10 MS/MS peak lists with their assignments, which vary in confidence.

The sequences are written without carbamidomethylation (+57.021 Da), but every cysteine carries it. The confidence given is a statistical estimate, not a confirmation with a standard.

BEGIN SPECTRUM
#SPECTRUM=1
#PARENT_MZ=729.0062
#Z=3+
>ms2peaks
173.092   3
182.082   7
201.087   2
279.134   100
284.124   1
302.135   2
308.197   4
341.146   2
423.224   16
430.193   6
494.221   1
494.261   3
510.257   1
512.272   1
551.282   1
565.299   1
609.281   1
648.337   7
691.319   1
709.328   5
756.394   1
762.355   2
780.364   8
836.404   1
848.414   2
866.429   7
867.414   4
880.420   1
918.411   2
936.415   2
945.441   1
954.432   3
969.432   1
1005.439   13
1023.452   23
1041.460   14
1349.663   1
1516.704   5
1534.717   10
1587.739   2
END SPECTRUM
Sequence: ETAAAHQASSSPPIDAATAEPY (prob. 0.90)
What each peak is: y1 +Y at 182.082 | y2 +P at 279.134 | b3 +ETA at 302.135 | b7 at 709.328 | b8 +A at 780.364 | b10 +SS at 954.432 | b11 +S at 1041.460 | b16 at 1534.717 | b3-H2O at 284.124 | b7-H2O at 691.319 | b8-H2O at 762.355 | b10-H2O at 936.415 | b11-H2O at 1023.452 | b13-H2O^2+ at 609.281 | b16-H2O at 1516.704 | b17-H2O at 1587.739 | b19-H2O^2+ at 880.420 | int. TA at 173.092 | int. AE at 201.087 | int. PPI at 308.197 | int. PPID at 423.224 | int. PPIDA at 494.261 | int. PPIDAA at 565.299

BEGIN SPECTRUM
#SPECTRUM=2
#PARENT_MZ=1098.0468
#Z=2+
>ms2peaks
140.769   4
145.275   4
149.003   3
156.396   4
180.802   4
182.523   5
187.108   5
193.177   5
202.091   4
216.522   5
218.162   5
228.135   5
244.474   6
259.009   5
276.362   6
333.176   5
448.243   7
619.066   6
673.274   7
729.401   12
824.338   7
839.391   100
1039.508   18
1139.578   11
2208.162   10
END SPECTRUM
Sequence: SVLGSDANDVVVTVPFDFGEK (prob. 0.60)
What each peak is: y3 +GEK at 333.176 | y7 at 839.391 | y9 +TV at 1039.508 | b2 +SV at 187.108 | b12-NH3 at 1139.578

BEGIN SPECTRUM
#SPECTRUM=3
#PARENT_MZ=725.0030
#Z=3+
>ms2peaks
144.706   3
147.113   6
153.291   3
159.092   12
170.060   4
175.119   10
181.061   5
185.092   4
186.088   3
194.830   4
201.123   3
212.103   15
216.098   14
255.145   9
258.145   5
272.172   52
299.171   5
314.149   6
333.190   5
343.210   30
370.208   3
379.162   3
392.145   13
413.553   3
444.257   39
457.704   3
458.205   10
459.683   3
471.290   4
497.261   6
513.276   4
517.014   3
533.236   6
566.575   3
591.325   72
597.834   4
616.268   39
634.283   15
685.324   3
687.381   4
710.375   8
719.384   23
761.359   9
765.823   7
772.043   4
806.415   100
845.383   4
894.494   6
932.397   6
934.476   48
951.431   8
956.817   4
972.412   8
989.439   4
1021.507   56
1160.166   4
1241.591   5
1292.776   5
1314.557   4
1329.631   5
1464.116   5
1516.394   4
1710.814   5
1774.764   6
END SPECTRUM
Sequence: PSFSNTPNSGYSQSQFTAPR (prob. 0.99)
What each peak is: y1 +R at 175.119 | y2 +P at 272.172 | y3 +A at 343.210 | y4 +T at 444.257 | y5 +F at 591.325 | y6 +Q at 719.384 | y7 +S at 806.415 | y8 +Q at 934.476 | y9 +S at 1021.507 | y11 +GY at 1241.591 | b2 +PS at 185.092 | b5 +FSN at 533.236 | b6 +T at 634.283 | b8 +PN at 845.383 | b10 +SG at 989.439 | y2-NH3 at 255.145 | y14-H2O^2+ at 761.359 | b3-H2O at 314.149 | b6-H2O at 616.268 | b10-NH3 at 972.412 | int. PN at 212.103 | int. NT at 216.098 | int. YSQ at 379.162

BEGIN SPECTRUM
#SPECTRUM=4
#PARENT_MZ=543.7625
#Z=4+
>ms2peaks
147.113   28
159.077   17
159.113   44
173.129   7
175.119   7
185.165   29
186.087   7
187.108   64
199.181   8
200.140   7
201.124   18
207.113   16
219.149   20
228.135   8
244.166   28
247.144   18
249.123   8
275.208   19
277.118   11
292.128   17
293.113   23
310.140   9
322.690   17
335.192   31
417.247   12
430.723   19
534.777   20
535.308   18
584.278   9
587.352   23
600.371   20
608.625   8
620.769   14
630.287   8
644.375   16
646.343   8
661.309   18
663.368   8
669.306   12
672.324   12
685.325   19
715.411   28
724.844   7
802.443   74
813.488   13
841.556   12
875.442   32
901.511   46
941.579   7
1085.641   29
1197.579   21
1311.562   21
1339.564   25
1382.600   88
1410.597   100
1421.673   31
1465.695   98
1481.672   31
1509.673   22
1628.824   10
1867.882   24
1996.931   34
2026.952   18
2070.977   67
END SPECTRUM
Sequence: no confident match

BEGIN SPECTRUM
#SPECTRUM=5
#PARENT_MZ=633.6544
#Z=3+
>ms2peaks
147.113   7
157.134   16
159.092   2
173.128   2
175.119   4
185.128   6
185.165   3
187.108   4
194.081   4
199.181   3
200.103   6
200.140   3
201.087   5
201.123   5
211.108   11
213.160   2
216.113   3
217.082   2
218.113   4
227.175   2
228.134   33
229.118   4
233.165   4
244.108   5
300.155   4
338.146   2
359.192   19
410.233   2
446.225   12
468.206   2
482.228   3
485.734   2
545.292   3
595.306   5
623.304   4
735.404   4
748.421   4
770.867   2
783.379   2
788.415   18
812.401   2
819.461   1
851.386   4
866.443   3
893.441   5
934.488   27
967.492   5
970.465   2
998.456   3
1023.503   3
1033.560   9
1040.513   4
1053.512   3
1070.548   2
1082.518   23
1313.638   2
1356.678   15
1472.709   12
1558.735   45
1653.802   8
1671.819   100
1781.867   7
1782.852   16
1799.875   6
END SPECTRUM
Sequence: unidentified

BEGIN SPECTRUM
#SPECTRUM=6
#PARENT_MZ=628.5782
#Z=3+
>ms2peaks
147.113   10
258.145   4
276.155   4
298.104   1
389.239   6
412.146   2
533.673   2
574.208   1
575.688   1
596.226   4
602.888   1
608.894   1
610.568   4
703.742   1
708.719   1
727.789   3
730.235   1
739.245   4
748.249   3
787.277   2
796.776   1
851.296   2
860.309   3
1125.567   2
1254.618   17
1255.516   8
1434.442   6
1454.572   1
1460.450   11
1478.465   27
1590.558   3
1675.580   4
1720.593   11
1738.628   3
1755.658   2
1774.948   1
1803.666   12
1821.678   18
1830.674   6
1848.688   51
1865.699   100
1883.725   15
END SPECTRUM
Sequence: QGEDNSHTQDTEDLEK + a calcium ion in place of two protons (+37.947 Da) (site open) (prob. 0.40)
What each peak is: y1 +K at 147.113 | y2 +E at 276.155 | y3 +L at 389.239 | y12 at 1454.572 | y12^2+ at 727.789 | y15 +GED at 1755.658 | b10^2+ at 575.688 | b13^2+ +TED at 748.249 | y2-H2O at 258.145 | y15-NH3 at 1738.628 | b3-NH3 at 298.104 | b4-H2O at 412.146 | b13-NH3 at 1478.465 | b13-H2O^2+ at 739.245 | b14-H2O at 1590.558 | b15-NH3 at 1720.593 | b15-H2O^2+ at 860.309 | precursor at 1883.725

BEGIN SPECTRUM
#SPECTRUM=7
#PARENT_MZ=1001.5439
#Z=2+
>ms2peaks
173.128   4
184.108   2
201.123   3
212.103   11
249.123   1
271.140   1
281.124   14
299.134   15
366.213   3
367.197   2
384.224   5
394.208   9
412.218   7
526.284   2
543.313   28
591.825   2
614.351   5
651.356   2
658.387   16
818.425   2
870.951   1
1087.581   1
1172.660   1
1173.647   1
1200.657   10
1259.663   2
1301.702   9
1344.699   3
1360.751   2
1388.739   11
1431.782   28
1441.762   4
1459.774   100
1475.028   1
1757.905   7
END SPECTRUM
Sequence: SISLTRPGSSTLTSAPNSIL (prob. 0.90)
What each peak is: y5 at 543.313 | y6 +A at 614.351 | y14 at 1344.699 | b2 +SI at 201.123 | b6 at 658.387 | b11 at 1087.581 | b12 +L at 1200.657 | b13 +T at 1301.702 | b13^2+ at 651.356 | b14 +S at 1388.739 | b15 +A at 1459.774 | b18 +PNS at 1757.905 | y5-NH3 at 526.284 | b12-H2O^2+ at 591.825 | b15-H2O at 1441.762 | a2 at 173.128 | a12 at 1172.660 | a14 at 1360.751 | a15 at 1431.782 | int. PN-CO at 184.108 | int. PN at 212.103 | int. PNS-H2O at 281.124 | int. PNS at 299.134 | int. PNSI at 412.218

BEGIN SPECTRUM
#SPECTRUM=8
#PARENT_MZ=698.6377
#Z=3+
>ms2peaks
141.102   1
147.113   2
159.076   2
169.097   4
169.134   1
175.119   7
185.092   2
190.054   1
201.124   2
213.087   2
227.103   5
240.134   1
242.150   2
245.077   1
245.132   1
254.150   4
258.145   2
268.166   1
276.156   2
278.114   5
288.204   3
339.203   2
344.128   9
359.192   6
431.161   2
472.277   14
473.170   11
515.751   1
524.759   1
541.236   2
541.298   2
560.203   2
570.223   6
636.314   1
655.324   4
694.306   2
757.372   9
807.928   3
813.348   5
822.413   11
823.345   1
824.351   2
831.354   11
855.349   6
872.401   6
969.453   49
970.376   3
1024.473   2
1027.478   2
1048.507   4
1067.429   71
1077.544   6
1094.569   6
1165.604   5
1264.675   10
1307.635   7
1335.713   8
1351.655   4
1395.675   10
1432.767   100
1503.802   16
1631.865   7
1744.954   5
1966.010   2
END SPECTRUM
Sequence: ASLSPMDEPVPDSES[Phospho]PVEK (prob. 0.90) / ASLSPMDEPVPDS[Phospho]ESPVEK (prob. 0.05)
Localization is not certain.
What each peak is, assuming the first: y1 +K at 147.113 | y2 +E at 276.156 | y4 +PV at 472.277 | y7 +SES[Phospho] at 855.349 | y8 +D at 970.376 | y9 +P at 1067.429 | b2 +AS at 159.076 | b4 +LS at 359.192 | b8 at 831.354 | b10 +PV at 1027.478 | y2-H2O at 258.145 | y5-H3PO4 at 541.298 | y7-H3PO4 at 757.372 | y8-H3PO4 at 872.401 | y9-H3PO4 at 969.453 | b3-H2O at 254.150 | b8-H2O at 813.348 | int. PMD at 344.128 | int. SPMD at 431.161 | int. PMDE at 473.170 | int. PMDEP at 570.223

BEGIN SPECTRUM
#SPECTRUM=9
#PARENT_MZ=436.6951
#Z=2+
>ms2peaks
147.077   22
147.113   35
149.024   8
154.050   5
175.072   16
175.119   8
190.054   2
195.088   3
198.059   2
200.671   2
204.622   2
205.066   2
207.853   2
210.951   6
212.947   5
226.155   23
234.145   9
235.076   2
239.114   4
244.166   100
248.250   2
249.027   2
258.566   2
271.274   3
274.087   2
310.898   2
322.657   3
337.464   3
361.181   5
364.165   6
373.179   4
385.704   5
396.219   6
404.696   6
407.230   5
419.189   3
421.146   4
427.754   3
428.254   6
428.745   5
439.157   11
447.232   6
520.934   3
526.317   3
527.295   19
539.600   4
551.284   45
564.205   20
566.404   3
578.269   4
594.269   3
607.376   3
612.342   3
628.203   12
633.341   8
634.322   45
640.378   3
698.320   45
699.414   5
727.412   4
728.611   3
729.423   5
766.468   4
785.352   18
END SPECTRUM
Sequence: SSM[Oxidation]GSYPK (prob. 0.99)
What each peak is: y1 +K at 147.113 | y2 +P at 244.166 | y3 +Y at 407.230 | y5 +GS at 551.284 | y6 +M[Oxidation] at 698.320 | y7 +S at 785.352 | b2 +SS at 175.072 | y2-H2O at 226.155 | y6-CH4SO at 634.322 | a2 at 147.077 | precursor-CH4SO^2+ at 404.696 | int. M[Oxidation]G at 205.066 | int. SM[Oxidation] at 235.076

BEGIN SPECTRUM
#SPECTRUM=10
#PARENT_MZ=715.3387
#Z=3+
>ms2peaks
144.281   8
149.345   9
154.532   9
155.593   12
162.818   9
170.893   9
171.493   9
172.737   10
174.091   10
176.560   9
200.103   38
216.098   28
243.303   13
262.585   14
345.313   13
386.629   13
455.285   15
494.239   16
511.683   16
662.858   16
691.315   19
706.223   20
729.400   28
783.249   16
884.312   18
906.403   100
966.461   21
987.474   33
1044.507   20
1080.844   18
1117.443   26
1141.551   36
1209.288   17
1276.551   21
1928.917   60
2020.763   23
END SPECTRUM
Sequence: SQPNHTPSGPPGPSSNPVSN[Deamidated]GK (prob. 0.45) / SQPNHTPSGPPGPSSN[Deamidated]PVSNGK (prob. 0.10)
Localization is not certain.
What each peak is, assuming the first: y10 at 987.474 | y10^2+ at 494.239 | y11 +G at 1044.507 | y12 +P at 1141.551 | y20 at 1928.917 | b2 +SQ at 216.098 | b9 at 906.403

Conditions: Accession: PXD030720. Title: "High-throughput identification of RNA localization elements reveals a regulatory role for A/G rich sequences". The sample was sourced from Mus musculus. The study identifies RNA sequence elements in mouse 3′ UTRs that direct transcripts to neurites, using a massively parallel reporter assay in neuronal cell lines. Proteins binding the identified localization elements were found by pull-down with desthiobiotinylated RNA probes from lysates of differentiated CAD or N2a cells, followed by LC-MS/MS. Proteins were digested with trypsin. Mass spectrometer: Q Exactive HF. Multiply charged fragments may be listed at their singly charged m/z, since the data were charge-deconvoluted.